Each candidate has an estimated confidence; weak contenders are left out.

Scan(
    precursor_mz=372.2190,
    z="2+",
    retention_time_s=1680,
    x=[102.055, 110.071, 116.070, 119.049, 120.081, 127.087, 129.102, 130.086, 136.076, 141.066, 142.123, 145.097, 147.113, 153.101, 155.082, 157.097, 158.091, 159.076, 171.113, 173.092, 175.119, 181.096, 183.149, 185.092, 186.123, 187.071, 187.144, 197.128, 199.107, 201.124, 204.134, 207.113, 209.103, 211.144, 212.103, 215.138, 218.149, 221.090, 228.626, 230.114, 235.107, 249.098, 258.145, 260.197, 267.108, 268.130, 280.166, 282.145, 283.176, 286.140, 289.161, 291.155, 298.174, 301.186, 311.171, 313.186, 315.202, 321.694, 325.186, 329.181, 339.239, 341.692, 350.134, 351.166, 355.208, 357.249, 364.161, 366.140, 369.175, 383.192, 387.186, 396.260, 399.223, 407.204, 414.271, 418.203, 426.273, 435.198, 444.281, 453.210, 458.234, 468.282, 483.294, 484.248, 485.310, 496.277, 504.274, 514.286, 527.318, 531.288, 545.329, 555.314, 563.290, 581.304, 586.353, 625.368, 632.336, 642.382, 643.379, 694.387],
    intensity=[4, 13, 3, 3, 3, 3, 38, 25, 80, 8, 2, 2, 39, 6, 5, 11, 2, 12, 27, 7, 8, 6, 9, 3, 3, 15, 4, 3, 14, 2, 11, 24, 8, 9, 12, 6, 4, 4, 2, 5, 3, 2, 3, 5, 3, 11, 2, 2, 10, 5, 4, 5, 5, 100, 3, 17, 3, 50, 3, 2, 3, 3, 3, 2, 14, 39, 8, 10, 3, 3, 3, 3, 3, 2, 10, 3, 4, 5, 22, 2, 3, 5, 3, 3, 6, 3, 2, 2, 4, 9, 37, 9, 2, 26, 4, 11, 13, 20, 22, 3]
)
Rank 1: TPTSPLK 0.60 or TPTSPIK 0.40
Leucine and isoleucine cannot be told apart here.
Interpreted peaks for the first candidate:
129.10	y1-H2O
130.09	y1-NH3
147.11	y1
171.11	a2
181.10	b2-H2O
199.11	b2
260.20	y2
268.13	int PTS-H2O
280.17	int SPL-H2O
282.15	b3-H2O
286.14	int PTS
298.17	int SPL
321.69	y6^2+
339.24	y3-H2O
357.25	y3
369.18	b4-H2O
383.19	int PTSP
387.19	b4
399.22	int TSPL
426.27	y4-H2O
444.28	y4
496.28	int PTSPL
527.32	y5-H2O
545.33	y5
642.38	y6

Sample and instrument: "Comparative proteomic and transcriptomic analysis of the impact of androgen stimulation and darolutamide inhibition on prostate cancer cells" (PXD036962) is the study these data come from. Taxon: Homo sapiens. Sample details: strain: VCaP; material: prostate cancer cell line. The enzyme used for digestion was trypsin. For these measurements the instrument was Q Exactive Plus and fragmentation was done by HCD.